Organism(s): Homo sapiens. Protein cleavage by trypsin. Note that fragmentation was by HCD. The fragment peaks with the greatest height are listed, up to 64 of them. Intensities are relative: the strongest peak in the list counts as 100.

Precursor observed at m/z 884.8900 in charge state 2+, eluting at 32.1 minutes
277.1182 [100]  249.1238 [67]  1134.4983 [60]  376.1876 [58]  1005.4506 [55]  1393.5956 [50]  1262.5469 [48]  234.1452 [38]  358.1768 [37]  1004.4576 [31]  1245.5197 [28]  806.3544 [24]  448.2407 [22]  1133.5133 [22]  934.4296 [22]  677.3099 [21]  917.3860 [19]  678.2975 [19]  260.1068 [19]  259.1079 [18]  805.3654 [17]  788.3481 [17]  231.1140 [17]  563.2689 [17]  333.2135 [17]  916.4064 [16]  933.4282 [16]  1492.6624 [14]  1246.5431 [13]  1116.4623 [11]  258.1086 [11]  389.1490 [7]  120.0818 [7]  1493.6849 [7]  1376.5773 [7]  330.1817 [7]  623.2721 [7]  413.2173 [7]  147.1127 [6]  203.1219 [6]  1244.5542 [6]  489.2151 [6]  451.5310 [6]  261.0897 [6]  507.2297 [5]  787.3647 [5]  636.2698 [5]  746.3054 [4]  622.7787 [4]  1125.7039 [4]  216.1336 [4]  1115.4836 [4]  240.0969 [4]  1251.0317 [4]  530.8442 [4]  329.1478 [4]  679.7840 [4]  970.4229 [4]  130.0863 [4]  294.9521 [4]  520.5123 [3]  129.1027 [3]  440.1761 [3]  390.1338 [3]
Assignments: y1 +K = 147.1127 | y2 +S = 234.1452 | y3 +V = 333.2135 | y4 +D = 448.2407 | y5 +D = 563.2689 | y6 +N = 677.3099 | y7 +Q = 805.3654 | y8 +Q = 933.4282 | y9 +A = 1004.4576 | y10 +E = 1133.5133 | y11 +Q[+0.9840] = 1262.5469 | y12 +M = 1393.5956 | y13 +V = 1492.6624 | b2 +EF = 277.1182 | b3 +V = 376.1876 | b4 +M = 507.2297 | b5 +Q[+0.9840] = 636.2698 | y1-H2O = 129.1027 | y1-NH3 = 130.0863 | y2-H2O = 216.1336 | y7-H2O = 787.3647 | y7-NH3 = 788.3481 | y8-NH3 = 916.4064 | y11-NH3 = 1245.5197 | y11-H2O++ = 622.7787 | y11-NH3++ = 623.2721 | y12-NH3 = 1376.5773 | b2-H2O = 259.1079 | b3-H2O = 358.1768 | b4-H2O = 489.2151 | a2 = 249.1238 | internal VM-CO = 203.1219 | internal VM = 231.1140 | internal MQ[+0.9840] = 261.0897 | internal EAQ = 329.1478 | internal MQ[+0.9840]E = 390.1338 | imm(F) = 120.0818
Likeliest peptide: EFVMQ[+0.9840]EAQQNDDVSK
Conf.: very likely, 85%
Alternative assignments: EFVMQEAQ[+0.9840]QNDDVSK - long shot, 5%
The doubt is over which residue is modified.
Mods: deamidation on Q5 | Elemental formula: C73H113N19O30S | Theoretical neutral mass: 1767.7621 Da | Precursor mass error: +1.9 ppm | Share of listed intensity explained: 69% | Cleavages seen: 13 of 14 | Taxon: Homo sapiens | Order not fixed by the main ion series: E1-F2